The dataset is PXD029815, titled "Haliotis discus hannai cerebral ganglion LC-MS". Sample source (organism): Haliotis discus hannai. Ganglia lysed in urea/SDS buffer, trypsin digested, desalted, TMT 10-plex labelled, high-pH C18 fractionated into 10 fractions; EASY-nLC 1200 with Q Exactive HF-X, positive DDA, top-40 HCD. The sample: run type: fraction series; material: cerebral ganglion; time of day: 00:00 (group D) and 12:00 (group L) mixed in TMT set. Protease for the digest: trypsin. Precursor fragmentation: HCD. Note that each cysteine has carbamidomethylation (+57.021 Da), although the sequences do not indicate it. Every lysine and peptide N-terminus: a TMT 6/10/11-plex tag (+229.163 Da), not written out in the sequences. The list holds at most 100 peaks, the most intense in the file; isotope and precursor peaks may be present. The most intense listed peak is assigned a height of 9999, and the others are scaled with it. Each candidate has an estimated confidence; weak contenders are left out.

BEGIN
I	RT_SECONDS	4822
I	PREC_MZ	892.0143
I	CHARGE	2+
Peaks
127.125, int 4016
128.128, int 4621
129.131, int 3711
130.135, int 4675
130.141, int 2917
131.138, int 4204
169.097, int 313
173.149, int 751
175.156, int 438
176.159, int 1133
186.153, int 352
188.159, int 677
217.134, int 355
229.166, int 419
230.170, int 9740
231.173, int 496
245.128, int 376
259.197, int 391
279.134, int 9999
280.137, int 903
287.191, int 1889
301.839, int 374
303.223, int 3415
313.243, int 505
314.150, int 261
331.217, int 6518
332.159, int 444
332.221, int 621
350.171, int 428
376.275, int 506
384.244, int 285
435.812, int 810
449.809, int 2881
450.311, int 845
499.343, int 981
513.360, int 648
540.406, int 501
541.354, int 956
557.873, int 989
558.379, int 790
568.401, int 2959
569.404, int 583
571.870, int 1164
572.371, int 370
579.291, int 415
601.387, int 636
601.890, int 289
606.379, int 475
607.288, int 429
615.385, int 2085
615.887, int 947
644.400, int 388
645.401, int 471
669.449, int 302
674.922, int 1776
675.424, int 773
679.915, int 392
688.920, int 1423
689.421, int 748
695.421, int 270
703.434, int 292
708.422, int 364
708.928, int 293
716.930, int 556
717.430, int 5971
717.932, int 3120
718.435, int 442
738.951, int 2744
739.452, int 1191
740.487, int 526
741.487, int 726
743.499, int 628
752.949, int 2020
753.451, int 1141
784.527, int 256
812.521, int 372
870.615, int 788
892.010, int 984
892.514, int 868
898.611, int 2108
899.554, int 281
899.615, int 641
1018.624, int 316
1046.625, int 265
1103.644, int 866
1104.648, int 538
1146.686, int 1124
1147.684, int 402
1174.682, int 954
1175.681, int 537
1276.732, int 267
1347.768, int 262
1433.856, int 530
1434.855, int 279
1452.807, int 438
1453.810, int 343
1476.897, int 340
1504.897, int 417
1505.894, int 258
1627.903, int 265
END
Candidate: TPLKPFSFGAPY, 0.99
Monoisotopic mass: 1782.0122 Da
Bonds covered: 8 of 11
Protein match: Hemocyanin type 1 (A0A7R6RYX0)
Residues: 1930-1941
Observed mass: 1782.014 Da
Termini: one end was not made by the enzyme
Order not fixed by the main ion series: P2-L3, P5-F6, P11-Y12
Fragment ions:
127.125 → reporter
128.128 → reporter
129.131 → reporter
130.135 → reporter
130.141 → reporter
131.138 → reporter
169.097 → internal AP
217.134 → internal PF-CO
230.170 → tag ion
231.173 → tag ion M+1
245.128 → internal PF
279.134 → y2
280.137 → y2 M+1
303.223 → a1
331.217 → b1
332.159 → y3-H2O
332.221 → b1 M+1
350.171 → y3
513.360 → a3
541.354 → b3
568.401 → internal PLK
569.404 → internal PLK M+1
571.870 → b6^2+
572.371 → b6^2+ M+1
606.379 → b7-H2O^2+
607.288 → internal PFSFGA
615.385 → b7^2+
615.887 → b7^2+ M+1
679.915 → b8-H2O^2+
688.920 → b8^2+
689.421 → internal KPFS
708.422 → b9-H2O^2+
708.928 → b9-H2O^2+ M+1
717.430 → b9^2+
717.932 → b9^2+ M+1
718.435 → b9^2+ M+2
752.949 → b10^2+
753.451 → b10^2+ M+1
812.521 → internal PLKPF
870.615 → a4
892.010 → prec^2+
892.514 → prec^2+ M+1
898.611 → b4
899.554 → internal PLKPFS
899.615 → b4 M+1
1433.856 → b9
1434.855 → b9 M+1
1452.807 → y11
1453.810 → y11 M+1
1476.897 → a10
1504.897 → b10
1505.894 → b10 M+1